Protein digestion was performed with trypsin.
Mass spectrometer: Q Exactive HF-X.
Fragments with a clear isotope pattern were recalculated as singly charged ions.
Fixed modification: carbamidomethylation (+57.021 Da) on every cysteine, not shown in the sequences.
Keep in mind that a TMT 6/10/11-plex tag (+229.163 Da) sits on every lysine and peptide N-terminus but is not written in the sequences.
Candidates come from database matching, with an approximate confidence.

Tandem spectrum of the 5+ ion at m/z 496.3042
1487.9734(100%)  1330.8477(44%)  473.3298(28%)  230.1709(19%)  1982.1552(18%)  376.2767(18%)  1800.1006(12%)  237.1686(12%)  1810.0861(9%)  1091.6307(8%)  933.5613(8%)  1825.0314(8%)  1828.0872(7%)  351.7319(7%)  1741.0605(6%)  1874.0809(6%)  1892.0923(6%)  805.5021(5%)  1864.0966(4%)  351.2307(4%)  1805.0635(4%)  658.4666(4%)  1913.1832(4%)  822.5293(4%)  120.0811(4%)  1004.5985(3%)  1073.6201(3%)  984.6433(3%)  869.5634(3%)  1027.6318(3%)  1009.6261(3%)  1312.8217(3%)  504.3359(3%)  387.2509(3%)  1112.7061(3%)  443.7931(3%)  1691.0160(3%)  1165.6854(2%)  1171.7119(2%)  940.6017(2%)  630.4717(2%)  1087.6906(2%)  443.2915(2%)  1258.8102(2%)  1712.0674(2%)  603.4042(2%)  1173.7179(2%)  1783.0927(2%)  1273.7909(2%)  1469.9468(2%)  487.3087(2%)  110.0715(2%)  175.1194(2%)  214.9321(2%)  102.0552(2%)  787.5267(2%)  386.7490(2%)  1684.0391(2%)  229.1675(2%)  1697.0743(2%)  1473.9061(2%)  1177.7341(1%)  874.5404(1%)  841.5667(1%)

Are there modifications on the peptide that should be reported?
Yes. Reportable: oxidation on M3.

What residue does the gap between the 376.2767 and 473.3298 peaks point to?
The separation is 97.0531, consistent with proline (P) at residue mass 97.0528.

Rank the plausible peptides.
AKM(ox)QASIEKGGSLPK (99%)

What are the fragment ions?
102.06 -> imm. E; 230.17 -> whole tag; 237.17 -> y2++; 376.28 -> y1; 473.33 -> y2; 630.47 -> a2; 658.47 -> b2; 805.50 -> b3; 869.56 -> b4-CH4SO; 933.56 -> b4; 940.60 -> b5-CH4SO; 1004.60 -> b5; 1027.63 -> b6-CH4SO; 1073.62 -> b6-H2O; 1091.63 -> b6; 1273.79 -> y8; 1473.91 -> y10; 1684.04 -> b10-CH4SO; 1691.02 -> b9; 1741.06 -> b11-CH4SO; 1805.06 -> b11; 1828.09 -> b12-CH4SO; 1864.10 -> a12; 1874.08 -> b12-H2O; 1892.09 -> b12

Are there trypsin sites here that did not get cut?
The sequence shows 2: after K2 and K9.

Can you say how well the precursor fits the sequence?
From the calculated m/z, 496.3044, an error of -0.5 ppm follows.